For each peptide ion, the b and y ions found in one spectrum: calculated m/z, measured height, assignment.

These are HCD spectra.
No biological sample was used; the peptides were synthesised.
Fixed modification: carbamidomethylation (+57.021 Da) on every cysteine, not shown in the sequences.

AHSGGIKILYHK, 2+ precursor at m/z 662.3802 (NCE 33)
ion at 147.113, 18 y1+;
ion at 209.103, 100 b2+;
ion at 262.135, 7 b6++;
ion at 284.172, 20 y2+;
ion at 296.135, 17 b3+;
ion at 410.178, 5 b5+;
ion at 447.235, 11 y3+;
ion at 523.262, 8 b6+;
ion at 558.332, 10 y10++;
ion at 560.319, 12 y4+;
ion at 589.327, 14 b11++;
ion at 626.862, 20 y11++;
ion at 673.403, 7 y5+;
ion at 801.498, 10 y6+;
ion at 877.525, 5 b9+;
ion at 971.604, 7 y8+;
ion at 1028.625, 14 y9+;
ion at 1040.589, 12 b10+;
ion at 1115.657, 49 y10+

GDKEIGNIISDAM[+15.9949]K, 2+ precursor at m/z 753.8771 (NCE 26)
ion at 147.113, 15 y1+;
ion at 294.148, 15 y2+;
ion at 301.151, 31 b3+;
ion at 365.185, 38 y3+;
ion at 430.193, 77 b4+;
ion at 480.212, 15 y4+;
ion at 543.277, 77 b5+;
ion at 567.244, 62 y5+;
ion at 600.299, 15 b6+;
ion at 667.853, 62 y12++;
ion at 680.328, 54 y6+;
ion at 725.366, 8 y13++;
ion at 793.412, 15 y7+;
ion at 827.426, 23 b8+;
ion at 907.455, 15 y8+;
ion at 940.510, 23 b9+;
ion at 964.477, 100 y9+;
ion at 1077.561, 46 y10+;
ion at 1142.569, 23 b11+;
ion at 1206.604, 23 y11+

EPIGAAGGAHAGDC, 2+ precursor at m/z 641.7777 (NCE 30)
ion at 179.048, 18 y1+;
ion at 227.103, 11 b2+;
ion at 294.075, 8 y2+;
ion at 340.187, 3 b3+;
ion at 351.097, 3 y3+;
ion at 397.208, 5 b4+;
ion at 408.159, 8 y9++;
ion at 422.134, 8 y4+;
ion at 443.677, 3 y10++;
ion at 468.245, 7 b5+;
ion at 472.188, 5 y11++;
ion at 528.730, 8 y12++;
ion at 539.282, 5 b6+;
ion at 559.193, 25 y5+;
ion at 577.256, 18 y13++;
ion at 630.230, 7 y6+;
ion at 687.252, 16 y7+;
ion at 744.273, 93 y8+;
ion at 815.310, 100 y9+;
ion at 886.347, 23 y10+;
ion at 943.369, 72 y11+;
ion at 1056.453, 15 y12+

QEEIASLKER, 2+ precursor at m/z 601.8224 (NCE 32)
ion at 175.119, 22 y1+;
ion at 258.108, 17 b2+;
ion at 304.162, 10 y2+;
ion at 316.690, 4 y5++;
ion at 352.208, 9 y6++;
ion at 387.151, 17 b3+;
ion at 408.751, 11 y7++;
ion at 432.257, 15 y3+;
ion at 473.272, 10 y8++;
ion at 500.235, 3 b4+;
ion at 537.793, 16 y9++;
ion at 545.341, 14 y4+;
ion at 571.272, 4 b5+;
ion at 632.373, 58 y5+;
ion at 703.410, 100 y6+;
ion at 771.388, 6 b7+;
ion at 816.494, 36 y7+;
ion at 899.483, 11 b8+;
ion at 945.536, 53 y8+;
ion at 1028.526, 14 b9+;
ion at 1074.579, 13 y9+

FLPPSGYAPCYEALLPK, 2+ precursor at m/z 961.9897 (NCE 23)
ion at 244.166, 2 y2+;
ion at 261.160, 1 b2+;
ion at 831.913, 100 y15++;
ion at 833.419, 1 b8+;
ion at 1090.560, 1 y9+;
ion at 1565.767, 2 y14+

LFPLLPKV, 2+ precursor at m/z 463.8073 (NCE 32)
ion at 118.086, 6 y1+;
ion at 246.181, 11 y2+;
ion at 261.160, 13 b2+;
ion at 333.731, 76 y6++;
ion at 343.234, 100 y3+;
ion at 358.213, 1 b3+;
ion at 407.265, 2 y7++;
ion at 456.318, 32 y4+;
ion at 471.297, 1 b4+;
ion at 569.402, 13 y5+;
ion at 666.455, 51 y6+;
ion at 813.523, 2 y7+

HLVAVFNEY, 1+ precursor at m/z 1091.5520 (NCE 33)
ion at 251.150, 91 b2+;
ion at 311.124, 2 y2+;
ion at 350.219, 62 b3+;
ion at 421.256, 100 b4+;
ion at 425.167, 2 y3+;
ion at 520.324, 61 b5+;
ion at 572.235, 4 y4+;
ion at 667.393, 22 b6+;
ion at 781.436, 10 b7+;
ion at 841.409, 1 y7+;
ion at 910.478, 13 b8+